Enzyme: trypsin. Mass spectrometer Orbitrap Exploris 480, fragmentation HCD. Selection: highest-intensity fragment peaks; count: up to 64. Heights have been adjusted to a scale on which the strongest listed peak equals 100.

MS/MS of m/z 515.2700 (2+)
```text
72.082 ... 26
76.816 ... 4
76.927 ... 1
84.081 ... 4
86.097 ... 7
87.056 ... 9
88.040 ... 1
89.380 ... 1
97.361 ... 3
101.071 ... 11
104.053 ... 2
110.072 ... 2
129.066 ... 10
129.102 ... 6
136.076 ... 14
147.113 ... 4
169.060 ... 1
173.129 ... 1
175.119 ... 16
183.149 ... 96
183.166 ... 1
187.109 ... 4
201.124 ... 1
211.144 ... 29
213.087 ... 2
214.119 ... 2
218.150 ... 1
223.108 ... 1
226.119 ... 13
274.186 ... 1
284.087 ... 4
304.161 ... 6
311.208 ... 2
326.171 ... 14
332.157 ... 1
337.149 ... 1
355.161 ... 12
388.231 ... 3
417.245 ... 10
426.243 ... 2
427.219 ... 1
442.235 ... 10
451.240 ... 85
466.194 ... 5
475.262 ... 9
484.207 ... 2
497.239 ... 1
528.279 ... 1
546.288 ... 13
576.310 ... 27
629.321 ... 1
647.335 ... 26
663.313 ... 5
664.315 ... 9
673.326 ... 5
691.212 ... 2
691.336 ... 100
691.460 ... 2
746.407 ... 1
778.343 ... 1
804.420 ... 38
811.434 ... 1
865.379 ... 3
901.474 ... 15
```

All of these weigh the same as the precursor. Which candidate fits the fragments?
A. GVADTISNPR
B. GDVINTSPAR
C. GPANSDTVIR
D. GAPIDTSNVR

Candidate D, GAPIDTSNVR. Matches among the b and y ions: 1 for A, 1 for B, 3 for C and 11 for D.

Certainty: firm
Fragment ions: [(691.336, "y6"), (183.149, "PI-28 internal"), (451.240, "y8^2"), (804.420, "y7"), (211.144, "PI internal"), (576.310, "y5"), (72.082, "imm(V)"), (175.119, "y1"), (901.474, "y8"), (326.171, "PID internal"), (226.119, "b3"), (101.071, "a2"), (442.235, "y8-18^2"), (129.066, "b2"), (475.262, "y4"), (87.056, "imm(N)"), (86.097, "imm(L/I)"), (673.326, "y6-18"), (388.231, "y3"), (214.119, "NV internal"), (274.186, "y2"), (88.040, "imm(D)"), (427.219, "PIDT internal")]